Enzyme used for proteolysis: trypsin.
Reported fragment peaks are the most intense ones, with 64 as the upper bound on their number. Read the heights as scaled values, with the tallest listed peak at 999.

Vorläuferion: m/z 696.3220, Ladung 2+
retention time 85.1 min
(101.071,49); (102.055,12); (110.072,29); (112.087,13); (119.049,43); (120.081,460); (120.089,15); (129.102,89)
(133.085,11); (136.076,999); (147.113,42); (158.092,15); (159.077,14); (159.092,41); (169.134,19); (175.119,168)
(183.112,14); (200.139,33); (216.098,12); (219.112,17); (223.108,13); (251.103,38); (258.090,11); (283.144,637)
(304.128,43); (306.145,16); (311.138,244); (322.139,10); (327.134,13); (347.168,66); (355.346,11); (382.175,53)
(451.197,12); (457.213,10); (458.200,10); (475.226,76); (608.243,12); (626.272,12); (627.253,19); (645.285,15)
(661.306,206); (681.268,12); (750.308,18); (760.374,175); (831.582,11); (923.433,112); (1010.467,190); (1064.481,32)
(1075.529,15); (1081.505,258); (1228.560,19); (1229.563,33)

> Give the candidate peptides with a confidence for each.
{"YFASYVWQGDR": "firm"}

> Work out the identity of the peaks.
y1 175.12 | y3 347.17 | y4 475.23 | y5 661.31 | y6 760.37 | y7 923.43 | y8 1010.47 | y9 1081.51 | b2 311.14 | b3 382.18 | y1-17 158.09 | y4-18 457.21 | y4-17 458.20 | y9-17 1064.48 | b4-18 451.20 | a2 283.14 | int. AS 159.08 | int. FA 219.11 | int. SY-28 223.11 | int. SY 251.10 | int. ASY-18 304.13 | int. FAS 306.15 | int. ASY 322.14 | Imm-Q 101.07 | Imm-R-17 112.09 | Imm-F 120.08 | Imm-Y 136.08 | Imm-W 159.09

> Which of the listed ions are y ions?
y1, y3, y4, y5, y6, y7, y8 and y9.

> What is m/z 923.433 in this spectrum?
m/z: 923.433 | Ion: y7 | Description: the last 7 residues (YVWQGDR), charge 1+

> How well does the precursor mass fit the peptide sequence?
The error is -0.8 ppm relative to the theoretical m/z of 696.3226.